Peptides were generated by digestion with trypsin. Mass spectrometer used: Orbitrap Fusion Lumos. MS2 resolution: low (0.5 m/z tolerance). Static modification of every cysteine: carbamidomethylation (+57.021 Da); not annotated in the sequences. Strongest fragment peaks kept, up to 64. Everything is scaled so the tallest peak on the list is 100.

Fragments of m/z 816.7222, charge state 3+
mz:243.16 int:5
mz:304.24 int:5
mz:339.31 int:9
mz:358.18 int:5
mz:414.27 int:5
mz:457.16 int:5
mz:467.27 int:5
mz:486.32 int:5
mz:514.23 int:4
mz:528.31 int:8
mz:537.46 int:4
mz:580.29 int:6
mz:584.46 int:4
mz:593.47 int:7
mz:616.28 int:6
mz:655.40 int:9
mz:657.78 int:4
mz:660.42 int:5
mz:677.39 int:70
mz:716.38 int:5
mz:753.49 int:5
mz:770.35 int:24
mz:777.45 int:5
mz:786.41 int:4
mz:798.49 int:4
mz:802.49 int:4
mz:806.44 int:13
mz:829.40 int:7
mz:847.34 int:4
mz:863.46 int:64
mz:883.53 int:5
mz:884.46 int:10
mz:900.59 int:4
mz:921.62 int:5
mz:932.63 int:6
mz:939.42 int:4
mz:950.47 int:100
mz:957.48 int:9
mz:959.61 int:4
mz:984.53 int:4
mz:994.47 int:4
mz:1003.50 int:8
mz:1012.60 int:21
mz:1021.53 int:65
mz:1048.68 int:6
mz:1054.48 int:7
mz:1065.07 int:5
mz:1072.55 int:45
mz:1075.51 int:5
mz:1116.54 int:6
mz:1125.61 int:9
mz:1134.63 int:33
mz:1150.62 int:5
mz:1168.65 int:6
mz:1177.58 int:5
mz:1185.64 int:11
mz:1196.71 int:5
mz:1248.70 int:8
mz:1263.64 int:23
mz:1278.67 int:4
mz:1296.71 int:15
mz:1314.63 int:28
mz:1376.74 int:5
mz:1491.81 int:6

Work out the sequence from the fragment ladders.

The neutral mass is 2447.145 Da for the 3+ precursor at m/z 816.7222.

y ladder as read from the C-terminus, with water plus a proton (19.018) as the base:
y2 304.24: +285.22 = a gap that fits E + R, or V + W (order open)
y3 467.27: +163.03 = Y
y4 580.29: +113.02 = L/I
y5 677.39: +97.10 = P
y6 806.44: +129.05 = E
y7 863.46: +57.02 = G
y8 950.47: +87.01 = S
y9 1021.53: +71.06 = A
y10 1134.63: +113.10 = L/I
y11 1263.64: +129.01 = E
y12 1376.74: +113.10 = L/I
y13 1491.81: +115.07 = D
What is left from the last y ion to MH+: 956.34 = a gap that this step does not resolve

Start at 1.007 (a proton) and follow the b series from the N-terminus:
b 457.16: +456.15 = a gap that this step does not resolve
b 514.23: +57.07 = G
b 716.38: +202.15 = a gap that fits A + M, or D + S, or T + T (order open)
b 829.40: +113.02 = L/I
b 957.48: +128.08 = K/Q
b 1072.55: +115.07 = D
b 1185.64: +113.09 = L/I
b 1314.63: +128.99 = E

From these steps alone: [456.15]G[202.15]L(K/Q)DLELASGEPLY[285.22]. Any L could be I.

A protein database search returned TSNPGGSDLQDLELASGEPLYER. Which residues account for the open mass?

456.15 = TSNPG (calculated 456.197)
202.15 = SD (calculated 202.059)
285.22 = ER (calculated 285.144)
Its calculated mass is 2447.145 Da, and the precursor gives 2447.145.

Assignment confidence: 99%
Ions assigned:
| m/z | ion |
|---|---|
| 304.24 | y(2) |
| 467.27 | y(3) |
| 580.29 | y(4) |
| 677.39 | y(5) |
| 339.31 | y(5)^2 |
| 806.44 | y(6) |
| 863.46 | y(7) |
| 950.47 | y(8) |
| 1021.53 | y(9) |
| 1134.63 | y(10) |
| 1263.64 | y(11) |
| 1376.74 | y(12) |
| 1491.81 | y(13) |
| 457.16 | b(5) |
| 514.23 | b(6) |
| 716.38 | b(8) |
| 829.40 | b(9) |
| 957.48 | b(10) |
| 1072.55 | b(11) |
| 1185.64 | b(12) |
| 593.47 | b(12)^2 |
| 1314.63 | b(13) |
| 657.78 | b(13)^2 |
| 660.42 | y(5)-17 |
| 1003.50 | y(9)-18 |
| 1116.54 | y(10)-18 |
| 939.42 | b(10)-18 |
| 1054.48 | b(11)-18 |